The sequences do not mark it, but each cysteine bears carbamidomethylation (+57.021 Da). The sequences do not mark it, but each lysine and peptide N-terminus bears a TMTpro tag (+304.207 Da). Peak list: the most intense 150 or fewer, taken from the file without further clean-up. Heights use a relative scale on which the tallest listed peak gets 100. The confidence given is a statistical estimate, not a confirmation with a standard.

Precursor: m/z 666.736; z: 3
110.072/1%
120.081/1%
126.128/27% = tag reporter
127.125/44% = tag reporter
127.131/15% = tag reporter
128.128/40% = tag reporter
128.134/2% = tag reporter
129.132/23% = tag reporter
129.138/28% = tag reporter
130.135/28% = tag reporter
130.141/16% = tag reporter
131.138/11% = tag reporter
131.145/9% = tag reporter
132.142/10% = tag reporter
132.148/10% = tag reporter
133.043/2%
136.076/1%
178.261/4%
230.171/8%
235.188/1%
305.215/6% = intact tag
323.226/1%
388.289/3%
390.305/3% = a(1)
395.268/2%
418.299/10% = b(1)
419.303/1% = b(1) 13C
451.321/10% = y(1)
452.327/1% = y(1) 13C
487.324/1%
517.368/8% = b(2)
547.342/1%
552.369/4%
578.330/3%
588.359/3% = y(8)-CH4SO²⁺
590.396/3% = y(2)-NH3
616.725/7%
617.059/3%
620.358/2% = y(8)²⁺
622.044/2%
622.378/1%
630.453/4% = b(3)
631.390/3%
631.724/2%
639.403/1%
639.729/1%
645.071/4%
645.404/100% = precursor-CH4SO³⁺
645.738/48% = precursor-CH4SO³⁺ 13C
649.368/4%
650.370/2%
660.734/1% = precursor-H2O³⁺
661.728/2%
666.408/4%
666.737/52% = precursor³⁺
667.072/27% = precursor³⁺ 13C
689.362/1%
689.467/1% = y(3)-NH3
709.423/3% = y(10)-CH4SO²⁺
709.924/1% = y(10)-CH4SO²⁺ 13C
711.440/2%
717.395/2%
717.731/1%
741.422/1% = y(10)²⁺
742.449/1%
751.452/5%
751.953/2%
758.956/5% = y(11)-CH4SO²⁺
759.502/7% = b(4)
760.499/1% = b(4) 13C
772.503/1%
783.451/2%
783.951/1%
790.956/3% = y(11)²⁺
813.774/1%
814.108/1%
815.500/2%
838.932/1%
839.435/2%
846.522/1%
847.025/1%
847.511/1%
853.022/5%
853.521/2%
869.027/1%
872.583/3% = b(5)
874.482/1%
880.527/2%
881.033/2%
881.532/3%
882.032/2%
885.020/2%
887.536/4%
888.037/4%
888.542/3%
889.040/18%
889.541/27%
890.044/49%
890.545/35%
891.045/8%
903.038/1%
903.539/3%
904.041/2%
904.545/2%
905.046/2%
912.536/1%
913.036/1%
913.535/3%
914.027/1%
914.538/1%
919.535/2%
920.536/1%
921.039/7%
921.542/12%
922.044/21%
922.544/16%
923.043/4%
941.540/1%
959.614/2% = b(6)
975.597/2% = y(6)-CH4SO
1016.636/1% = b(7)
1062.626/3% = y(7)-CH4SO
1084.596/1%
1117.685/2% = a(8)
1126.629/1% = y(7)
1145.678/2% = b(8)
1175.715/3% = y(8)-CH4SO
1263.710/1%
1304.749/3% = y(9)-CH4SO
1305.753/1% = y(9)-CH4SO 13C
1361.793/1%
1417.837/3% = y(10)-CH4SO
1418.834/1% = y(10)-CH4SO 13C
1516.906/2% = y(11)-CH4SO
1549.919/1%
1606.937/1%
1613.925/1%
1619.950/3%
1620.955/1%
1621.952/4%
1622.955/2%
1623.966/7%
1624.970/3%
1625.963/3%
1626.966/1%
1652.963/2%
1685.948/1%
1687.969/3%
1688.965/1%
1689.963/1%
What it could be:
  LVLELSGEM[+15.9949]VRK, 90%
Molecular formula: C76[13C]14H158N18[15N]4O25S
Monoisotopic mass: 1997.1840 Da
Explained intensity: 60%
Bonds covered: 9 of 11
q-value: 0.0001
Source protein: NADH dehydrogenase [ubiquinone] iron-sulfur protein 2, mitochondrial (Ndufs2, Q91WD5)
Position in protein: 97-108
Organism: Mus musculus
Precursor neutral mass: 1997.186 Da

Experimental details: Taxon: Mus musculus. Experimental condition: material: heart. Proteins were digested with trypsin. Recorded with HCD fragmentation (instrument: Orbitrap Fusion Lumos).